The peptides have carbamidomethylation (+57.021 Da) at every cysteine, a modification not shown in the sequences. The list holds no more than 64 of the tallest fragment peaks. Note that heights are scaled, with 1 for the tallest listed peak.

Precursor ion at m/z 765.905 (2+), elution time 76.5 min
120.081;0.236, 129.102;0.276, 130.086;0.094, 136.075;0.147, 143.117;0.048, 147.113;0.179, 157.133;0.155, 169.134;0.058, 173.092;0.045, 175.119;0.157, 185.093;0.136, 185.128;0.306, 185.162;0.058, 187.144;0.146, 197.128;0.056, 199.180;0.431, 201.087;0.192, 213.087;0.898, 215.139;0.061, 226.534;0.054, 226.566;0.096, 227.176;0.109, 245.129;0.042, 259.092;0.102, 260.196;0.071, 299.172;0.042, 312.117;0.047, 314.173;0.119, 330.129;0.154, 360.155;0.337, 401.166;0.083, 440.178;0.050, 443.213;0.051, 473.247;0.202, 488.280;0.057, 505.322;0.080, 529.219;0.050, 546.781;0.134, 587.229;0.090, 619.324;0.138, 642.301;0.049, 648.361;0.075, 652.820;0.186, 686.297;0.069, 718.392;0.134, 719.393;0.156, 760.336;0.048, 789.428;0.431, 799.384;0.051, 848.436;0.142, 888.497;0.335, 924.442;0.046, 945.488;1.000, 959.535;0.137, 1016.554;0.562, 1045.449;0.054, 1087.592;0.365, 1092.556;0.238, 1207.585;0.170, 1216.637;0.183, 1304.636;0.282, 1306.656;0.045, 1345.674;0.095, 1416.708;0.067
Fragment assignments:
147.113	y1 +K
260.196	y2 +I
648.361	y6
719.393	y7 +A
848.436	y8 +E
945.488	y9 +P
473.247	y9^2
1092.556	y10 +F
546.781	y10^2
1207.585	y11 +D
1304.636	y12 +P
652.820	y12^2
227.176	b2 +LI
129.102	y1-H2O
130.086	y1-NH3
199.180	a2
360.155	internal PDF
587.229	internal PEASSD
120.081	imm F
Possible peptides:
#1 LIPDFPEASSDVIK	0.99
Molecular formula: C70H111N15O23
Bonds covered: 9 of 13
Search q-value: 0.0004
Protein match: ADP-heptose:LPS heptosyltransferase (Ferpe_1861, H9UEG8)
Protein positions: 139-152
Observed mass: 1529.795 Da
Stretches of unproven order: S9-V12
Probable co-eluting peptide: IAEEAGAVAVMALER (2+, m/z 765.40): y1 175.119, b2 185.128, b3 314.173, b4 443.213, y4 488.280, y5 619.324, y6 718.392, y7 789.428, y8 888.497, y9 959.535, y10 1016.554, y11 1087.592, y12 1216.637, y13 1345.674, y14 1416.708

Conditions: The sample material stems from Fervidobacterium pennivorans DSM 9078. The sample: strain: DSM 9078; genome: CP003260. Digestion of the proteins employed trypsin. MS used: Orbitrap Exploris 480.